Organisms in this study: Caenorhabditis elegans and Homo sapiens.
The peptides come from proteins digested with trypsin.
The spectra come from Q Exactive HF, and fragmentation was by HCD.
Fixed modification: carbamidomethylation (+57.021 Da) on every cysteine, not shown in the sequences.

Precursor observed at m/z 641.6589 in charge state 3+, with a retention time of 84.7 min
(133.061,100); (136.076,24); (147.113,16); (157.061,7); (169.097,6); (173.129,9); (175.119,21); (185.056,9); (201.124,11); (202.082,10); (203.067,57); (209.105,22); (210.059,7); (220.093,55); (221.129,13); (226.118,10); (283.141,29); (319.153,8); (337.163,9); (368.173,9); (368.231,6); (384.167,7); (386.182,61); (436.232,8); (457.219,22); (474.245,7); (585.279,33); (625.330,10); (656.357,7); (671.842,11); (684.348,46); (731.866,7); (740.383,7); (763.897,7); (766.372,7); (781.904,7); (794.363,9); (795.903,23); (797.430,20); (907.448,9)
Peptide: TFHAQVIIMNHP(+15.99)GQISN (toss-up, 50%); TFHAQVIIM(+15.99)NHPGQISN (toss-up, 45%)
The site of the modification is ambiguous.
Protein's organism: Caenorhabditis elegans | Precursor neutral mass: 1921.955 Da
Peak labels for the first candidate:
ion	m/z
y1	133.061
b3	386.182
y2-NH3	203.067
y2	220.093
b6	684.348
b5	585.279
b14++	795.903
internal-HA	209.105
b4	457.219
b7	797.430
a2	221.129
internal-IS	201.124
y2-H2O	202.082
b3-H2O	368.173
internal-IS-CO	173.129
internal-HAQ	337.163
internal-HAQV	436.232
a6	656.357
b13++	731.866